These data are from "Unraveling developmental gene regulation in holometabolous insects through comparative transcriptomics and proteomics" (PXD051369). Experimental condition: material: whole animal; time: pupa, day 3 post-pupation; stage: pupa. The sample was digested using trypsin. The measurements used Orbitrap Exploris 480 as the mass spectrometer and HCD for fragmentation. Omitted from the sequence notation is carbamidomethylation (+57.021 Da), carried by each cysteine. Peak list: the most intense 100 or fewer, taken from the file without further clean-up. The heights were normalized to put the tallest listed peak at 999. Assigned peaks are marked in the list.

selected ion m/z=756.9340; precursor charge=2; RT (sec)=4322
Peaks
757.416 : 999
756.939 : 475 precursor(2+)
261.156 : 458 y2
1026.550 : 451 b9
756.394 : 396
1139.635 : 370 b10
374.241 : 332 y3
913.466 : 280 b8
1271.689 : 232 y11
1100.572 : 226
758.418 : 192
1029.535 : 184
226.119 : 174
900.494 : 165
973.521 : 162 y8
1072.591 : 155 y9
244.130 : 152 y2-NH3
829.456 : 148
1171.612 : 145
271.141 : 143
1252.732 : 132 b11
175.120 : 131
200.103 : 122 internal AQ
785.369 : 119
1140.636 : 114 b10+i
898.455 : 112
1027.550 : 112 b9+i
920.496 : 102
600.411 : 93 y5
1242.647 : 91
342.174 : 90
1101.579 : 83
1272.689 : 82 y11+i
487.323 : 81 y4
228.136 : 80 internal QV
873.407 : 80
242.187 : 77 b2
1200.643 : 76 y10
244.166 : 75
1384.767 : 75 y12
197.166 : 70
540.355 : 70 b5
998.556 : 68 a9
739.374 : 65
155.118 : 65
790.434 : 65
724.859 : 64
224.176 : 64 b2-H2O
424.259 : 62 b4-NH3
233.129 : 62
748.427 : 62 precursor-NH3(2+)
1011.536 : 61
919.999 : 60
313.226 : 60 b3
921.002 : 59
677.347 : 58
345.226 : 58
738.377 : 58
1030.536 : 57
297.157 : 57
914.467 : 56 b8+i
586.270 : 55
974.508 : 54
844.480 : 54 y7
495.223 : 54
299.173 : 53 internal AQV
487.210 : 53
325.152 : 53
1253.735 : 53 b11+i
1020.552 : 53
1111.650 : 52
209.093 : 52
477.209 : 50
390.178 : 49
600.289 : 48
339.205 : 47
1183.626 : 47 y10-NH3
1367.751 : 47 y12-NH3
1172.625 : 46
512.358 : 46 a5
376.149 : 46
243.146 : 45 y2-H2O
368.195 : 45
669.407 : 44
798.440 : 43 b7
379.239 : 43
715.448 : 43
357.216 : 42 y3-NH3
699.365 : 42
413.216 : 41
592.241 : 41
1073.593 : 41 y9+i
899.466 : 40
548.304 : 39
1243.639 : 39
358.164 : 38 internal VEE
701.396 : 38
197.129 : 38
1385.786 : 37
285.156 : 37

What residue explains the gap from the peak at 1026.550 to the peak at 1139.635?
The residue matching the gap of 113.085 is leucine or isoleucine (L/I), residue mass 113.084.

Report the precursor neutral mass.
With 1.00728 as the proton mass, (m/z − 1.00728) × 2 = 1511.853 Da.

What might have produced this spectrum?
KLAQVEEDLILNK (secure)
Likely also present: AAQAAAEAAGAAAEALR/2 at m/z 756.89, with 175.120 = y1 | 271.141 = b3 | 413.216 = b5 | 701.396 = y7 | 758.418 = y8 | 829.456 = y9 | 900.494 = y10 | 1029.535 = y11 | 1100.572 = y12 | 1171.612 = y13 | 1242.647 = y14